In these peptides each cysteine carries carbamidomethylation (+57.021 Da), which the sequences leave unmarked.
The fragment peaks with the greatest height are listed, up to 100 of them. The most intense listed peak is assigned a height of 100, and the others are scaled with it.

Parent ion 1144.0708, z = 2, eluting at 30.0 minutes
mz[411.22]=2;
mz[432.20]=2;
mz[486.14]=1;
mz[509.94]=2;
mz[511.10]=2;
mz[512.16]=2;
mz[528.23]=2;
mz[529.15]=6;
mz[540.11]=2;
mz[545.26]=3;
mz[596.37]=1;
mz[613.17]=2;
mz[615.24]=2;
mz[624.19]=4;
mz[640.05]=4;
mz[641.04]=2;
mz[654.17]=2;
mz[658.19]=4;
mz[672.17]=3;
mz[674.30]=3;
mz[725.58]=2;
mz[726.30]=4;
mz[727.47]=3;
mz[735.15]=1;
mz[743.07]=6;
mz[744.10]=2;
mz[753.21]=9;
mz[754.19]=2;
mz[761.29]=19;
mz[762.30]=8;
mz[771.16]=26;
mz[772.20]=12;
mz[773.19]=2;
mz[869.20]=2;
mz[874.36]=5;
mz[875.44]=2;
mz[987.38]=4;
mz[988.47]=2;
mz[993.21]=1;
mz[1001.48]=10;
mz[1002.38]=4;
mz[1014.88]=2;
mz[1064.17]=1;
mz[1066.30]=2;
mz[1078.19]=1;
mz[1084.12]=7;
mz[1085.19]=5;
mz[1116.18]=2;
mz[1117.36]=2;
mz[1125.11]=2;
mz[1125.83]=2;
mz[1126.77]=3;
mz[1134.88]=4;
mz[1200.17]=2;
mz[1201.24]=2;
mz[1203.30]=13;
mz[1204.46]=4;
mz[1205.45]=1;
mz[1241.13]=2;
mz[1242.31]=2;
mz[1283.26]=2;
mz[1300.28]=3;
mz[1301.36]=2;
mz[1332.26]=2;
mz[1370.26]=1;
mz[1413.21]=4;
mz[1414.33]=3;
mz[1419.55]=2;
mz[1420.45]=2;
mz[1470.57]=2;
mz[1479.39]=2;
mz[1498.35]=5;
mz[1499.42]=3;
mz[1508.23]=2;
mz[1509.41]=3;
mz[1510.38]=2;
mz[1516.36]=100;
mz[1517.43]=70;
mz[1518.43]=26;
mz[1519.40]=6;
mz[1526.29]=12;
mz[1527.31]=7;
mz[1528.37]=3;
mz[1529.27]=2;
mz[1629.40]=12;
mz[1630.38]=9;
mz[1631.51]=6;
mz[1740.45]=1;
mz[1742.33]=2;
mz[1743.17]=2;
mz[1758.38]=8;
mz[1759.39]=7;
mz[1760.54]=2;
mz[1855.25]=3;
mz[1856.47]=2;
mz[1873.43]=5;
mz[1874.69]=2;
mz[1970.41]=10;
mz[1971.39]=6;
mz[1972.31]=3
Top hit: WVGADELPSESELISEIDGIK [very strong]
PTMs: none
Chemical formula: C101H159N23O37
Intensity explained: 65%
Bonds covered: 11 of 20
Source protein: Outer membrane protein assembly factor BamE (bamE, A0A2N4TPG6)
Residues: 129-149
Precursor neutral mass: 2286.127 Da
Order not fixed by the main ion series: W1-V2, G3-D5, S9-E10, S11-E12, I17-K21
Peak identities: 1516.36: y14+, 1517.43: y14+ 13C, 771.16: b7+, 761.29: y7+, 1203.30: y11+, 1629.40: y15+, 1526.29: b14+, 772.20: b7+ 13C, 1001.48: y19++, 1630.38: y15+ 13C, 753.21: b7-H2O+, 762.30: y7+ 13C, 1527.31: b14+ 13C, 1084.12: b10+, 529.15: b5+, 874.36: y8+, 1085.19: b10+ 13C, 1204.46: y11+ 13C, 640.05: b6-H2O+, 1413.21: b13+, 1134.88: p-H2O++, 987.38: y9+, 1300.28: b12+, 1414.33: b13+ 13C, 545.26: y5+, 674.30: y6+, 988.47: y9+ 13C, 1066.30: b10-H2O+, 1419.55: y13+, 754.19: b7-H2O+ 13C, 641.04: b6-H2O+ 13C, 875.44: y8+ 13C, 1420.45: y13+ 13C, 1301.36: b12+ 13C

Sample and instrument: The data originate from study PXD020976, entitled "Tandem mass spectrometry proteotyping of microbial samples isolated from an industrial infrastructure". The protein sample was treated with trypsin for digestion. Spectra were acquired on LTQ Orbitrap. MS2 resolution: low (0.5 m/z tolerance).